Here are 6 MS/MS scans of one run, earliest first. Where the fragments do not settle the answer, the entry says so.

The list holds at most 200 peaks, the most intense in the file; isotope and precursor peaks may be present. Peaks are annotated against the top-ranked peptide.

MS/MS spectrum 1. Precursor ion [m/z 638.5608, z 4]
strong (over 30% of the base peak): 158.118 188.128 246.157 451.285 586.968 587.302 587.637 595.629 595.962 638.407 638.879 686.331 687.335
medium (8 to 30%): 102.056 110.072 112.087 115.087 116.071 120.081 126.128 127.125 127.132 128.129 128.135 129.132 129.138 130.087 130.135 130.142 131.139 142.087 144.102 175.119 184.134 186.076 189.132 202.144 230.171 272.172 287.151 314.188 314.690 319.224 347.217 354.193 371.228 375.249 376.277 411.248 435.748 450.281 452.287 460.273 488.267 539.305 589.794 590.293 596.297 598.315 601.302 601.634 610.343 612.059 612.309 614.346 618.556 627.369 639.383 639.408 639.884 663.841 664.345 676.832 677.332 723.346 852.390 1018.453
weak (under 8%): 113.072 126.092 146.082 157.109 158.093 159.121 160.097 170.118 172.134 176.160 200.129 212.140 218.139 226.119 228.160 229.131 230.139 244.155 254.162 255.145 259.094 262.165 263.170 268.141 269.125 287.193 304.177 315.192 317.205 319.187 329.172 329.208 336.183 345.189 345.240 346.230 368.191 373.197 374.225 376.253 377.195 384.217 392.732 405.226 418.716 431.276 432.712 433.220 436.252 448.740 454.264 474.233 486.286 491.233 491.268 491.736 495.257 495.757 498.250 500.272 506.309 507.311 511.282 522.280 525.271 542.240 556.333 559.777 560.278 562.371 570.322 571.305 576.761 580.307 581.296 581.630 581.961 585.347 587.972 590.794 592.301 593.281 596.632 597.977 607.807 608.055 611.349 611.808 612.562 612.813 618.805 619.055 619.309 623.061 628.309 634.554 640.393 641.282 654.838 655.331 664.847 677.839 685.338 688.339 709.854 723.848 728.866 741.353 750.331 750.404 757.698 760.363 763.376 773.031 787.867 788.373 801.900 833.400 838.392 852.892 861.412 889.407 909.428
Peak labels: 175.119 y_1 +R, 272.172 y_2 +P, 556.333 y_4 +QR, 627.369 y_5 +A, 314.188 y_5(2+), 392.732 y_6(2+) +R(cit), 685.338 y_11(2+), 601.302 y_14(3+) +FRE, 287.193 b_1 +(tmt)-G, 374.225 b_2 +S, 488.267 b_3 +N, 750.331 b_5 +M(ox)D, 157.109 y_1-H2O, 158.093 y_1-NH3, 254.162 y_2-H2O, 255.145 y_2-NH3, 411.248 y_3-NH3, 539.305 y_4-NH3, 610.343 y_5-NH3, 384.217 y_6-NH3(2+), 448.740 y_7-NH3(2+), 628.309 y_10-NH3(2+), 676.832 y_11-NH3(2+), 741.353 y_12-NH3(2+), 571.305 b_4-CH4SO, 686.331 b_5-CH4SO, 833.400 b_6-CH4SO, 346.230 a_2, 460.273 a_3, 102.056 imm E, 112.087 imm R-NH3, 120.081 imm F, 230.171 tag ion, 126.128 tag reporter, 127.125 tag reporter, 127.132 tag reporter, 128.129 tag reporter, 128.135 tag reporter, 129.132 tag reporter, 129.138 tag reporter, 130.135 tag reporter, 130.142 tag reporter, 131.139 tag reporter, 314.690 y_5(2+) M+1, 315.192 y_5(2+) M+2, 601.634 y_14(3+) M+1, 611.349 y_5-NH3 M+1, 677.332 y_11-NH3(2+) M+1, 677.839 y_11-NH3(2+) M+2, 687.335 b_5-CH4SO M+1, 688.339 b_5-CH4SO M+2
Hits:
1. (tmt)-GSNM(ox)DFREPTEEER(cit)AQRPR (prob. 0.80)

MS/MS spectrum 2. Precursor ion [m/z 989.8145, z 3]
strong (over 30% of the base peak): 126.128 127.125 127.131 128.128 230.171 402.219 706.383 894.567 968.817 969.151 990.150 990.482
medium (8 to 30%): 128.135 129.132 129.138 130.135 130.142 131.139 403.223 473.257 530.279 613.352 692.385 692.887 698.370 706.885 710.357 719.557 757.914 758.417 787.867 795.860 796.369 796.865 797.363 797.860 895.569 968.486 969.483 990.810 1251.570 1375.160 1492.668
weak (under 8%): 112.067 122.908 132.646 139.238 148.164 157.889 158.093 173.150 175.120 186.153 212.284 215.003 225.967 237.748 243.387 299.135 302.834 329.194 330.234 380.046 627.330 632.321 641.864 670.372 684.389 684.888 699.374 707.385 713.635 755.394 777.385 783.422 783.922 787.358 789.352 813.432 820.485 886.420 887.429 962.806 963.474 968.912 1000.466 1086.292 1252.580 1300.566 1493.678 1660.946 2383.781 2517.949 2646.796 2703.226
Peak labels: 175.120 y_1 +R, 329.194 y_3 +GP, 886.420 y_9, 1000.466 y_10 +N, 402.219 b_2 +(tmt)-GD, 473.257 b_3 +A, 530.279 b_4 +G, 627.330 b_5 +P, 698.370 b_6 +A, 755.394 b_7 +G, 613.352 b_9(2+) +P(ox)K(tmt), 641.864 b_10(2+) +G, 706.383 b_11(2+) +E, 158.093 y_1-NH3, 670.372 a_6, 299.135 internal-P(ox)GQ, 230.171 tag ion, 126.128 tag reporter, 127.125 tag reporter, 127.131 tag reporter, 128.128 tag reporter, 128.135 tag reporter, 129.132 tag reporter, 129.138 tag reporter, 130.135 tag reporter, 130.142 tag reporter, 131.139 tag reporter, 403.223 b_2 M+1, 699.374 b_6 M+1, 706.885 b_11(2+) M+1, 707.385 b_11(2+) M+2, 887.429 y_9 M+1
Hits:
1. (tmt)-GDAGPAGP(ox)K(tmt)GEP(ox)GSP(ox)GENGAP(ox)GQMGPR (prob. 0.20)
2. (tmt)-GDAGPAGP(ox)K(tmt)GEP(ox)GSP(ox)GENGAPGQM(ox)GPR (prob. 0.20)

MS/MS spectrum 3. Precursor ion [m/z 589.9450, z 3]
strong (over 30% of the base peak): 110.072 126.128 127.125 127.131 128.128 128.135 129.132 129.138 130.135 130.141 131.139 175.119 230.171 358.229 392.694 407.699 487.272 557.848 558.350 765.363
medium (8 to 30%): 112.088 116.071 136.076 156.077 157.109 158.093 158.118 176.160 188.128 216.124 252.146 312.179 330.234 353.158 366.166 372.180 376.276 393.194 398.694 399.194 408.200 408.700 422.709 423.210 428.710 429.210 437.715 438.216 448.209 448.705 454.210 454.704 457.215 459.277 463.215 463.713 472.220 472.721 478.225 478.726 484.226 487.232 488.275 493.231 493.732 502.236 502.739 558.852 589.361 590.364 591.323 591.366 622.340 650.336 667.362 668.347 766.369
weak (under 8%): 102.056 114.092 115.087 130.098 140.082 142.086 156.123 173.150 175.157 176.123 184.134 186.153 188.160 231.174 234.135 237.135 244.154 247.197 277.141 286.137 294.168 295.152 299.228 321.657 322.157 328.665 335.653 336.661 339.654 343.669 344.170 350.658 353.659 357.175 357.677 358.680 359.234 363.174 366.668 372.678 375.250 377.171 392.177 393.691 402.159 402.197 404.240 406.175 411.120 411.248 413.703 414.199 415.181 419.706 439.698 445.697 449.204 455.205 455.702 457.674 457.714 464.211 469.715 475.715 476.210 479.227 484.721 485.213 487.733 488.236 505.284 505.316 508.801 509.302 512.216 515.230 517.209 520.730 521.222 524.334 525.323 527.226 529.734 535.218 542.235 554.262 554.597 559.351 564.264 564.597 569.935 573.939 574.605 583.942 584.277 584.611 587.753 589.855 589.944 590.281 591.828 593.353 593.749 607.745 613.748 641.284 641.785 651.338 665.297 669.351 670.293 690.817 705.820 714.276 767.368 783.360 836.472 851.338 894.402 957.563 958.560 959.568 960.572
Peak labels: none
Hits: no confident match

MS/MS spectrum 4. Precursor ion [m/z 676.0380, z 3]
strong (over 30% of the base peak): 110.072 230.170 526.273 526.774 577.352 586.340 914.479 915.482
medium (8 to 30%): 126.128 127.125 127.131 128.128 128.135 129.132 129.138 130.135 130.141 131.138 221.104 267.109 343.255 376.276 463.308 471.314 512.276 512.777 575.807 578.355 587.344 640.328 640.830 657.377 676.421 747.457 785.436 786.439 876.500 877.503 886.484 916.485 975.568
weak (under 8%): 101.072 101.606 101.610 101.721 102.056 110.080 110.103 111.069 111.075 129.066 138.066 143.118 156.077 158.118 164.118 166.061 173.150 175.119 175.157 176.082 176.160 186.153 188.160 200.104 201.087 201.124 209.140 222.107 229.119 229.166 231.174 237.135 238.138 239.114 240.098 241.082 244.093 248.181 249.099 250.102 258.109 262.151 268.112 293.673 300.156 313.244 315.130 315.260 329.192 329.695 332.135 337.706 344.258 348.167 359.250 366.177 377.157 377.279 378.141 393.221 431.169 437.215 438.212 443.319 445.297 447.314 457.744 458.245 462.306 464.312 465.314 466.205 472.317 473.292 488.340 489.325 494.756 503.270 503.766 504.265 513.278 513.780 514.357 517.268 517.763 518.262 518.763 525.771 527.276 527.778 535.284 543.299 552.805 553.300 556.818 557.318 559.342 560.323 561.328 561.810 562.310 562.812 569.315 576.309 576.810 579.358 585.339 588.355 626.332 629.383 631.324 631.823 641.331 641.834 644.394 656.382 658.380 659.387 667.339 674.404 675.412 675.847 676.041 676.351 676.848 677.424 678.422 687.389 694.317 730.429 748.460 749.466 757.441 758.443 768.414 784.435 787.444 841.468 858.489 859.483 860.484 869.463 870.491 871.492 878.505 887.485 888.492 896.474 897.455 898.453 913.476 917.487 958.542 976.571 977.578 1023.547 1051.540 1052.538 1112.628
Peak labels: 376.276 y_1 +K(tmt), 552.805 y_6(2+), 586.340 b_3 +(tmt)-NLE, 657.377 b_4 +A, 785.436 b_5 +Q, 575.807 b_7(2+) +HK(succ), 640.328 b_8(2+) +E, 359.250 y_1-NH3, 569.315 b_3-NH3, 768.414 b_5-NH3, 631.324 b_8-H2O(2+), 629.383 a_4, 757.441 a_5, 466.205 internal-EAQH, 101.072 imm Q, 102.056 imm E, 110.072 imm H, 230.170 tag ion, 126.128 tag reporter, 127.125 tag reporter, 127.131 tag reporter, 128.128 tag reporter, 128.135 tag reporter, 129.132 tag reporter, 129.138 tag reporter, 130.135 tag reporter, 130.141 tag reporter, 131.138 tag reporter, 231.174 tag ion M+1, 377.279 y_1 M+1, 576.309 b_7(2+) M+1, 576.810 b_7(2+) M+2, 587.344 b_3 M+1, 631.823 b_8-H2O(2+) M+1, 640.830 b_8(2+) M+1, 641.331 b_8(2+) M+2, 641.834 b_8(2+) M+3, 658.380 b_4 M+1, 659.387 b_4 M+2, 758.443 a_5 M+1, 786.439 b_5 M+1, 787.444 b_5 M+2
Hits:
1. (tmt)-NLEAQHK(succ)ELEEK(tmt) (prob. 0.85)
Mass error: +6.8 ppm
Backbone bonds with an ion: 7 of 11
Species: Mus musculus

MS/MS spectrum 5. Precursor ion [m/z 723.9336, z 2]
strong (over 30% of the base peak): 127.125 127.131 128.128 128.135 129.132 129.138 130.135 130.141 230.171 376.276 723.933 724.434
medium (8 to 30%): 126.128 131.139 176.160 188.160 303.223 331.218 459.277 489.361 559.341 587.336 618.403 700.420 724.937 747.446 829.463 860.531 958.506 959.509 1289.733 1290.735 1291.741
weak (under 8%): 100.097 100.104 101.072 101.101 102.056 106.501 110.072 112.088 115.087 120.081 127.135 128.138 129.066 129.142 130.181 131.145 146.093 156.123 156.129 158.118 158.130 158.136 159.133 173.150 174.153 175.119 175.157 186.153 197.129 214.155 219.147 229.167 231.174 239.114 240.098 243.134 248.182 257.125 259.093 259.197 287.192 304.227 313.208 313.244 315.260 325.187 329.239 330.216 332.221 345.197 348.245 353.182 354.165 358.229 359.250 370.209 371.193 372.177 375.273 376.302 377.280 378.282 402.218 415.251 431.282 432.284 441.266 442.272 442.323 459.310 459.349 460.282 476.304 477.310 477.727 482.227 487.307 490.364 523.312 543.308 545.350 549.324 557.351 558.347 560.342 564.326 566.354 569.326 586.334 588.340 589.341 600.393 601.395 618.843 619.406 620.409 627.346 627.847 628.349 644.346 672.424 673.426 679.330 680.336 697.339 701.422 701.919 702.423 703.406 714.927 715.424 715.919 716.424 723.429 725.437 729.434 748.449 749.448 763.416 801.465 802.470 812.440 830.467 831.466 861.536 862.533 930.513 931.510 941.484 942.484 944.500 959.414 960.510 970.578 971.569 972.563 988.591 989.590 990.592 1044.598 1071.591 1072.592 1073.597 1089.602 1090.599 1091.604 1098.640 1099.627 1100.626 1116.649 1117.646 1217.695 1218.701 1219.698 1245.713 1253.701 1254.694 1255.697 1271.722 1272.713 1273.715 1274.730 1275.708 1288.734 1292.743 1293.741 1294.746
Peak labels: 376.276 y_1 +K(tmt), 489.361 y_2 +L, 618.403 y_3 +E, 747.446 y_4 +E, 860.531 y_5 +I, 988.591 y_6 +Q, 1116.649 y_7 +Q, 331.218 b_1 +(tmt)-T, 459.277 b_2 +Q, 587.336 b_3 +Q, 700.420 b_4 +I, 829.463 b_5 +E, 958.506 b_6 +E, 1071.591 b_7 +L, 359.250 y_1-NH3, 600.393 y_3-H2O, 729.434 y_4-H2O, 970.578 y_6-H2O, 971.569 y_6-NH3, 1098.640 y_7-H2O, 1099.627 y_7-NH3, 441.266 b_2-H2O, 569.326 b_3-H2O, 812.440 b_5-NH3, 941.484 b_6-NH3, 303.223 a_1, 431.282 a_2, 559.341 a_3, 672.424 a_4, 801.465 a_5, 930.513 a_6, 714.927 p-H2O(2+), 715.424 p-NH3(2+), 723.933 p(2+), 243.134 internal-IE, 257.125 internal-QQ, 259.093 internal-EE, 353.182 internal-QIE-H2O, 354.165 internal-IEE-H2O, 370.209 internal-QQI, 371.193 internal-QIE, 372.177 internal-IEE, 101.072 imm Q, 102.056 imm E, 230.171 tag ion, 126.128 tag reporter, 127.125 tag reporter, 127.131 tag reporter, 127.135 tag reporter, 128.128 tag reporter, 128.135 tag reporter, 128.138 tag reporter, 129.132 tag reporter, 129.138 tag reporter, 129.142 tag reporter, 130.135 tag reporter, 130.141 tag reporter, 131.139 tag reporter, 131.145 tag reporter, 231.174 tag ion M+1, 304.227 a_1 M+1, 332.221 b_1 M+1, 377.280 y_1 M+1, 378.282 y_1 M+2, 432.284 a_2 M+1, 442.272 b_2-H2O M+1, 460.282 b_2 M+1, 490.364 y_2 M+1, 560.342 a_3 M+1, 588.340 b_3 M+1, 589.341 b_3 M+2, 601.395 y_3-H2O M+1, 619.406 y_3 M+1, 620.409 y_3 M+2, 673.426 a_4 M+1, 701.422 b_4 M+1, 702.423 b_4 M+2, 724.434 p(2+) M+1, 724.937 p(2+) M+2, 725.437 p(2+) M+3, 748.449 y_4 M+1, 749.448 y_4 M+2, 802.470 a_5 M+1, 830.467 b_5 M+1, 831.466 b_5 M+2, 861.536 y_5 M+1, 862.533 y_5 M+2, 931.510 a_6 M+1, 942.484 b_6-NH3 M+1, 959.509 b_6 M+1, 960.510 b_6 M+2, 989.590 y_6 M+1, 990.592 y_6 M+2, 1072.592 b_7 M+1, 1073.597 b_7 M+2, 1100.626 y_7-NH3 M+1, 1117.646 y_7 M+1
Hits:
1. (tmt)-TQQIEELK(tmt) (prob. 0.50)
2. (tmt)-TQQLEELK(tmt) (prob. 0.50)

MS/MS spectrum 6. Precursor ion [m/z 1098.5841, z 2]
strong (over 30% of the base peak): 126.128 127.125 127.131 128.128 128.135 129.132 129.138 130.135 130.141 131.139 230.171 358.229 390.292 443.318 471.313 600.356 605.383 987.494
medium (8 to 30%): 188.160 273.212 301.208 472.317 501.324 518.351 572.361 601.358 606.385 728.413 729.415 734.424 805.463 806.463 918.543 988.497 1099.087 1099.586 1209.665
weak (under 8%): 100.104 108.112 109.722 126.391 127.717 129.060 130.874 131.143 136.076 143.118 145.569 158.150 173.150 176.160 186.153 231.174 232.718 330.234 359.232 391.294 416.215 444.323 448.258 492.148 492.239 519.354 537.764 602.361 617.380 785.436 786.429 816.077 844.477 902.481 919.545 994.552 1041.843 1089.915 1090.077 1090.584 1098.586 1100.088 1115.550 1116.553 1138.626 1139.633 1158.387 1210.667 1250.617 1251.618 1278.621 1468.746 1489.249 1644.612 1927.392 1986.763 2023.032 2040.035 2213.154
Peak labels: none
Hits: no peptide assigned

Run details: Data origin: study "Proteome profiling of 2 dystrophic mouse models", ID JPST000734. The sample was obtained from Mus musculus. The sample: strain: C57BL/6 background; material: tibialis anterior muscle; health: mixed: healthy and Duchenne muscular dystrophy models; time: 16 weeks of age; multiplexed genotypes: wild type, mdx, mdx52 (3 mice each); fraction: IEF fraction 56. The proteins were cleaved with trypsin. Measured on Q Exactive (HCD).